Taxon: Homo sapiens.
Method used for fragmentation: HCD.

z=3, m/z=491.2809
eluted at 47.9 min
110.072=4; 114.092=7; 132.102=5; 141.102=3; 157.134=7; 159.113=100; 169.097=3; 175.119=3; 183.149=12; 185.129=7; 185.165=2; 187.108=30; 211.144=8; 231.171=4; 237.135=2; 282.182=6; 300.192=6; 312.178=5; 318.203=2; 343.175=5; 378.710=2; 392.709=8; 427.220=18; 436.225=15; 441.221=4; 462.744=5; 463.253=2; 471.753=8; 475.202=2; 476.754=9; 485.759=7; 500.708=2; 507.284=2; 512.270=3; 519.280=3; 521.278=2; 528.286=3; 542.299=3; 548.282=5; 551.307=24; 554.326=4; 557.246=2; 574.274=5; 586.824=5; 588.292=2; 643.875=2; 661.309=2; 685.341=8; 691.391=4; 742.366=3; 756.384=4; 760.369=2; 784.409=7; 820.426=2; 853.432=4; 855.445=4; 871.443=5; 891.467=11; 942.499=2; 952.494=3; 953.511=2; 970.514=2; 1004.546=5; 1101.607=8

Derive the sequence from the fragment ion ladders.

Precursor: m/z 491.2809; charge: 3+; neutral mass: 1470.821 Da.

y ions: C-terminus first, starting mass water plus a proton (19.018):
y1 132.102: +113.084 = L/I
y2 231.171: +99.069 = V
y3 318.203: +87.032 = S
y5 554.326: +236.123 = perhaps H + V (order unknown)
y6 691.391: +137.065 = H
y7 820.426: +129.035 = E
y8 891.467: +71.041 = A
y9 1004.546: +113.079 = L/I
y10 1101.607: +97.061 = P
Intact peptide (MH+) less the final y ion: 370.22 = a stretch of undetermined residues

The b-ion series, read from the N-terminus, with a start of 1.007 (one proton):
b2 187.108: +186.101 = perhaps S + V (order unknown)
b3 300.192: +113.084 = L/I

Joining the ladders at b 300.192 and y 1101.607: 71.04 = A

The steps fix (186.101 Da)LAPLAEH(236.123 Da)SVL, where a mass stands for residues that they leave open. L stands for leucine or isoleucine, which have the same mass.

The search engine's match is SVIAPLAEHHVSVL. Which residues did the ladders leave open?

186.101 Da is SV, whose residues add up to 186.100.
236.123 Da is HV, whose residues add up to 236.127.
Total: 1470.819 Da calculated, 1470.821 Da from the precursor.

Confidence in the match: confident, 99%
Peak identities:
- 132.102: y1
- 231.171: y2
- 318.203: y3
- 554.326: y5
- 691.391: y6
- 820.426: y7
- 891.467: y8
- 1004.546: y9
- 1101.607: y10
- 551.307: y10++
- 586.824: y11++
- 187.108: b2
- 300.192: b3
- 528.286: b10++
- 114.092: y1-H2O
- 542.299: y10-H2O++
- 169.097: b2-H2O
- 282.182: b3-H2O
- 519.280: b10-H2O++
- 159.113: a2
- 157.134: int. IA-CO
- 183.149: int. PL-CO
- 185.129: int. IA
- 211.144: int. PL
- 237.135: int. HV
- 475.202: int. AEHH
- 548.282: int. PLAEH
- 685.341: int. PLAEHH
- 110.072: immonium H